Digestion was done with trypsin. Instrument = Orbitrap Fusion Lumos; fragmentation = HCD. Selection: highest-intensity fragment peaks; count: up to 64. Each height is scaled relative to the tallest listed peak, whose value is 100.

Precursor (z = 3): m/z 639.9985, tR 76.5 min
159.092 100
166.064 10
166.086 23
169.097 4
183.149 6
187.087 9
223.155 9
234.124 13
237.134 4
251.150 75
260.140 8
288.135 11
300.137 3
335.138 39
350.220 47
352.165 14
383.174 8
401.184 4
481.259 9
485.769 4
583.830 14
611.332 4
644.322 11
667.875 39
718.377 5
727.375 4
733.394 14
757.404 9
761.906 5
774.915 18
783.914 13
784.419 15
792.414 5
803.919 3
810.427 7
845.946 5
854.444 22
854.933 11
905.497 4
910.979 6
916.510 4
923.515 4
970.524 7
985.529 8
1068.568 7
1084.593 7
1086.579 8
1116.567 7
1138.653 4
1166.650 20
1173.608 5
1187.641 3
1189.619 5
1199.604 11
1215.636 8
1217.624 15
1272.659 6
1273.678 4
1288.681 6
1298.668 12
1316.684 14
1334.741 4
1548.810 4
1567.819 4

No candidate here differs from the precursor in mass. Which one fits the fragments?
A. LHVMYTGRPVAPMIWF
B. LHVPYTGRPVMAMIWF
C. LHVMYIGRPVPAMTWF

Option: C; peptide: LHVMYIGRPVPAMTWF. The b and y ions that match come to 9 for A, 6 for B and 15 for C.

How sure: 99%
Ions assigned: 159.092 is immonium W, 166.086 is y1, 169.097 is int PA, 223.155 is a2, 237.134 is int HV, 251.150 is b2, 260.140 is int TW-CO, 288.135 is int TW, 300.137 is int PAM, 350.220 is b3, 352.165 is y2, 401.184 is int PAMT, 481.259 is b4, 485.769 is b8²⁺, 583.830 is b10²⁺, 644.322 is b5, 667.875 is b12²⁺, 733.394 is b13²⁺, 757.404 is b6, 774.915 is b14-H2O²⁺, 783.914 is b14²⁺, 784.419 is b14²⁺ iso1, 970.524 is b8, 1138.653 is a10, 1166.650 is b10, 1334.741 is b12, 1548.810 is b14-H2O